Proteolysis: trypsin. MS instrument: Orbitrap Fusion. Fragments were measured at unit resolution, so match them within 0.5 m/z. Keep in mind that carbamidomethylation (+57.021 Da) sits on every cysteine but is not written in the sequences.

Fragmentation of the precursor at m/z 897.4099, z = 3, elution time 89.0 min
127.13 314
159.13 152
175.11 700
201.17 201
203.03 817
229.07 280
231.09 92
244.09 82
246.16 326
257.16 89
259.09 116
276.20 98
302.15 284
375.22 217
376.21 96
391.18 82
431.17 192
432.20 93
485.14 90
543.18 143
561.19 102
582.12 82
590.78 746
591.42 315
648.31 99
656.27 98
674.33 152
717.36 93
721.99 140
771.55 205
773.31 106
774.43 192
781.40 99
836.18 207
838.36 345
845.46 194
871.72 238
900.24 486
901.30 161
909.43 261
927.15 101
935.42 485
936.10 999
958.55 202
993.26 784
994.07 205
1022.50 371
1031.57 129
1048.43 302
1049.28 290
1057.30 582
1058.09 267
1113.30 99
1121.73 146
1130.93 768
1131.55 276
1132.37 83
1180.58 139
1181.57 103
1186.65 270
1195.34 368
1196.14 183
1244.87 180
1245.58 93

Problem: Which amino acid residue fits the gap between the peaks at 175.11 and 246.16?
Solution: With a residue mass of 71.04, alanine (A) matches the gap of 71.05.

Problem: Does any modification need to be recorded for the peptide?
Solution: No modifications to list.

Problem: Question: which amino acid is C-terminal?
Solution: Arginine, i.e. R.

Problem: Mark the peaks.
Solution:
175.11 → y1
246.16 → y2
375.22 → y3
1180.58 → y10
590.78 → y10(2+)
648.31 → y11(2+)
721.99 → y12(2+)
771.55 → y13(2+)
836.18 → y14(2+)
871.72 → y15(2+)
900.24 → y16(2+)
935.42 → y17(2+)
993.26 → y18(2+)
1057.30 → y19(2+)
1130.93 → y20(2+)
1195.34 → y21(2+)
1244.87 → y22(2+)
203.03 → b2
302.15 → b3
431.17 → b4
1131.55 → b11-H2O
1132.37 → b11-H2O iso1
1181.57 → y10 iso1

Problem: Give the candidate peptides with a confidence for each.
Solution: AMVEFQDAGAEVFDYGNSIRDEAR
P(correct): 99%